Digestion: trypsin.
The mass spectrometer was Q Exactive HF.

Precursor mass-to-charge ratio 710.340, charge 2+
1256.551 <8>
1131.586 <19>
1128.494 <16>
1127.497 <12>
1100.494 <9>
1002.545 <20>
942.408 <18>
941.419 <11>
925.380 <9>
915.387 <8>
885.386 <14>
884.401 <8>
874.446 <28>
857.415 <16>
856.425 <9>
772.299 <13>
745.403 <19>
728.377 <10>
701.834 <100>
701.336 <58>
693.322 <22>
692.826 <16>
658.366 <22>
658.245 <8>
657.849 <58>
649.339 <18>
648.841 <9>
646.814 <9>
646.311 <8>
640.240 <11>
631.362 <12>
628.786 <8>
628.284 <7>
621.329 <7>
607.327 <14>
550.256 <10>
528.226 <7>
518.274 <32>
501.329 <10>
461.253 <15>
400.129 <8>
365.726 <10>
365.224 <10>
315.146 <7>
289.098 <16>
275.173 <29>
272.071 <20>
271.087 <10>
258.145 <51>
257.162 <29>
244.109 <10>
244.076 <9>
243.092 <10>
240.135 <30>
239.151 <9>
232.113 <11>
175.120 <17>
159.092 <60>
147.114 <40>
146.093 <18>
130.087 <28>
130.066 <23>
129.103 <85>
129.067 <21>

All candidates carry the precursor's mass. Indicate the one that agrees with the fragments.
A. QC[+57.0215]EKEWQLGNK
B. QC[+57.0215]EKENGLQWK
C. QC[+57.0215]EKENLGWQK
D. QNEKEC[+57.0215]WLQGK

Answer: C

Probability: 0.99
Assigned peaks: 147.114 (y1 +K), 275.173 (y2 +Q), 461.253 (y3 +W), 518.274 (y4 +G), 631.362 (y5 +L), 745.403 (y6 +N), 874.446 (y7 +E), 1002.545 (y8 +K), 1131.586 (y9 +E), 646.311 (y10²⁺ +C[+57.0215]), 289.098 (b2 +QC[+57.0215]), 129.103 (y1-H2O), 130.087 (y1-NH3), 257.162 (y2-H2O), 258.145 (y2-NH3), 728.377 (y6-NH3), 857.415 (y7-NH3), 271.087 (b2-H2O), 272.071 (b2-NH3), 400.129 (b3-H2O), 528.226 (b4-H2O), 772.299 (b6-NH3), 884.401 (b7-H2O), 885.386 (b7-NH3), 941.419 (b8-H2O), 942.408 (b8-NH3), 1127.497 (b9-H2O), 1128.494 (b9-NH3), 1256.551 (b10-NH3), 628.284 (b10-H2O²⁺), 701.336 (prec-H2O²⁺), 701.834 (prec-NH3²⁺), 244.109 (int. GW), 315.146 (int. WQ), 159.092 (imm. W), 628.786 (b10-H2O²⁺ isotope), 646.814 (y10²⁺ isotope)